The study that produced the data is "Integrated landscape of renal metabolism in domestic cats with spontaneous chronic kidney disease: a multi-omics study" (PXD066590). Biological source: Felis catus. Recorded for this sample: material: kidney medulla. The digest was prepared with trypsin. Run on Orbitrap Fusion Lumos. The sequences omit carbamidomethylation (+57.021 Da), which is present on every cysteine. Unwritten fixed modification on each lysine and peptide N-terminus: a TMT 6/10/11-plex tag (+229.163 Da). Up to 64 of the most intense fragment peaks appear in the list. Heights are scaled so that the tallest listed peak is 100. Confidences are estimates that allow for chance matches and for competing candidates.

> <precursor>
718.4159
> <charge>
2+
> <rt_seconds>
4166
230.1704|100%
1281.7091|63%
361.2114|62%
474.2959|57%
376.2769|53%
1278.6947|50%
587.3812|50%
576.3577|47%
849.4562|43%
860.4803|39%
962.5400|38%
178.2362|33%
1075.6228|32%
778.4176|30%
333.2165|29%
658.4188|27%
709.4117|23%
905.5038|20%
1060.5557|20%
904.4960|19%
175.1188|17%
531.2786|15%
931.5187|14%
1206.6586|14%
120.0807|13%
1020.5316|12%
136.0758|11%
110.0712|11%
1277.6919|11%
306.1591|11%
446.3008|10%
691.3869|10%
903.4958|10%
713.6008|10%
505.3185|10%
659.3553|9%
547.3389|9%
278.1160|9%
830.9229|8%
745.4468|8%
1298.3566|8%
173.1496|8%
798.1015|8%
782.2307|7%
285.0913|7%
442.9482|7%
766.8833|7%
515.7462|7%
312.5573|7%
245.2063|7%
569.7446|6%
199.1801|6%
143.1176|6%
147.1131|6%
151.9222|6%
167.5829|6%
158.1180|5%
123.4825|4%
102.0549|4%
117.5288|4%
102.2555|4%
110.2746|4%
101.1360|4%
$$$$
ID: MILASDAEK
Conf.: secure
Other possibilities: none
Chemical formula: C57[13C]8H112N12[15N]2O19S
Cleavages seen: 8 of 8
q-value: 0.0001
Taxon: Felis catus
Precursor neutral mass: 1434.817 Da
Interpreted peaks: cleaved tag 230.1704, b(1) 361.2114, b(2) 474.2959, y(1) 376.2769, b(3) 587.3812, y(3) 576.3577, y(6) 849.4562, b(6) 860.4803, y(7) 962.5400, y(8) 1075.6228, y(5) 778.4176, a(1) 333.2165, b(4) 658.4188, p-H2O^2+ 709.4117, b(8) 1060.5557, b(7) 931.5187, a(2) 446.3008, y(4) 691.3869, y(2) 505.3185, b(5) 745.4468, imm(E) 102.0549